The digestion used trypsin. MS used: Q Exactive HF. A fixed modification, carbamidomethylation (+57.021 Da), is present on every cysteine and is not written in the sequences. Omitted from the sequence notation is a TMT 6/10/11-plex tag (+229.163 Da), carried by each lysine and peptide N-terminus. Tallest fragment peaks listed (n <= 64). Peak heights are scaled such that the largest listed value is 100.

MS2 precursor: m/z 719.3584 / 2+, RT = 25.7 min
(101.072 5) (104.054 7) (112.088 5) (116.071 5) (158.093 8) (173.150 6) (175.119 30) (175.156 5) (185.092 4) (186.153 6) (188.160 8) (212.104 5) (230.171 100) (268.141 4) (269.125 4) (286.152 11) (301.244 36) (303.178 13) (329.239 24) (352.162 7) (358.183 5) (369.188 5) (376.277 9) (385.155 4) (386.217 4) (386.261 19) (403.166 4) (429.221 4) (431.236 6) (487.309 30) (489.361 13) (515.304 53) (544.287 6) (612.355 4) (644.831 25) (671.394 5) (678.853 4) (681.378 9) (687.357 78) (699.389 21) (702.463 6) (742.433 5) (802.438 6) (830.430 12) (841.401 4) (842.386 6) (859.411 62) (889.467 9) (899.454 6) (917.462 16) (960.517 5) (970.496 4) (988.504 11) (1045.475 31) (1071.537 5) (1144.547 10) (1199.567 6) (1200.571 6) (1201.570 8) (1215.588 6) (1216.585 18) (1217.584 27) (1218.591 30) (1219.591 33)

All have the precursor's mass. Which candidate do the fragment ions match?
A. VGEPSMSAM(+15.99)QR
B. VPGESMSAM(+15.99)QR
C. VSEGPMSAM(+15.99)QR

Answer: A

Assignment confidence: 99%
Annotation: 230.17 is cleaved tag | 687.36 is prec-CH4SO++ | 859.41 is y_8-CH4SO | 515.30 is b_3 | 301.24 is a_1 | 1045.48 is y_10-CH4SO | 487.31 is a_3 | 175.12 is y_1 | 329.24 is b_1 | 699.39 is b_5 | 386.26 is b_2 | 917.46 is b_7 | 303.18 is y_2 | 830.43 is b_6 | 988.50 is b_8 | 286.15 is y_2-NH3 | 681.38 is b_5-H2O | 889.47 is a_7 | 158.09 is y_1-NH3 | 104.05 is M immonium | 899.45 is b_7-H2O | 802.44 is a_6 | 544.29 is y_5-CH4SO | 112.09 is R-NH3 immonium | 1071.54 is b_9-CH4SO | 671.39 is a_5 | 101.07 is Q immonium | 386.22 is y_3-CH4SO | 970.50 is b_8-H2O | 612.36 is b_4 | 403.17 is internal-PSMS